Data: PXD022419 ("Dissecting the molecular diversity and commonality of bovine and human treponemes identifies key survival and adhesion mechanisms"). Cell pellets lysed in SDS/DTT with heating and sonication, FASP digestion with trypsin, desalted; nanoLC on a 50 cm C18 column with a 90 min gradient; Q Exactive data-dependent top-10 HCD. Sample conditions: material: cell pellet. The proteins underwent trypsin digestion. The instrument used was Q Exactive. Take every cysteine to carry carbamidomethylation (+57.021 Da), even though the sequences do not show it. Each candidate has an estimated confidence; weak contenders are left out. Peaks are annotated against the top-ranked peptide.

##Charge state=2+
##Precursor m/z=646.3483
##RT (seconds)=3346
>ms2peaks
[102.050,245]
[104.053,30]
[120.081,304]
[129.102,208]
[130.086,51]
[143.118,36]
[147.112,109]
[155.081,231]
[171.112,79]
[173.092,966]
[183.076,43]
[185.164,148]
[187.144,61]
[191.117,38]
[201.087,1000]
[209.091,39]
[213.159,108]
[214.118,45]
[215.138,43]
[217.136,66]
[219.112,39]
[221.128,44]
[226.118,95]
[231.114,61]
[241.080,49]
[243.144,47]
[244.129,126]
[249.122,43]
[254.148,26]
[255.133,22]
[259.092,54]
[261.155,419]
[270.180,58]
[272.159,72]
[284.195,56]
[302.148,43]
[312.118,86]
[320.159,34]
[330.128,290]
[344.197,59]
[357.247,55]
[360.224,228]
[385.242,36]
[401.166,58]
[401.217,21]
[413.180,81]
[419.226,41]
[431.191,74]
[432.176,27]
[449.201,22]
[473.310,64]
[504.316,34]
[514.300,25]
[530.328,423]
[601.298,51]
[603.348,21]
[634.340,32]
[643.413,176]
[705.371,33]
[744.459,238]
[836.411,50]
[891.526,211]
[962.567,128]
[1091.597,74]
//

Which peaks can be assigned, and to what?
y1 +K (147.112) | y2 +N (261.155) | y3 +V (360.224) | y4 +L (473.310) | y5 +G (530.328) | y6 +I (643.413) | y7 +T (744.459) | y8 +F (891.526) | y9 +A (962.567) | y10 +E (1091.597) | b2 +AE (201.087) | b3 +E (330.128) | b4 +A (401.166) | y1-H2O (129.102) | y1-NH3 (130.086) | y2-H2O (243.144) | y2-NH3 (244.129) | b2-H2O (183.076) | b3-H2O (312.118) | a2 (173.092) | int IG-CO (143.118) | int IG (171.112) | int TI-CO (187.144) | int AF-CO (191.117) | int VN (214.118) | int TI (215.138) | int AF (219.112) | int FT-CO (221.128) | int FT-H2O (231.114) | int EE-H2O (241.080) | int FT (249.122) | int TIG-H2O (254.148) | int EE (259.092) | int GLV (270.180) | int TIG (272.159) | int IGL (284.195) | int AFT-H2O (302.148) | int AFT (320.159) | int TIGL (385.242) | int FTIG (419.226) | int EAFT (449.201) | imm. F (120.081)

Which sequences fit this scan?
AEEAFTIGLVNK (0.99)
Probably co-isolated: LVMLMAGETSIK (2+), giving b2 (213.159) | b3 (344.197) | y6 (634.340) | y7 (705.371) | y8 (836.411)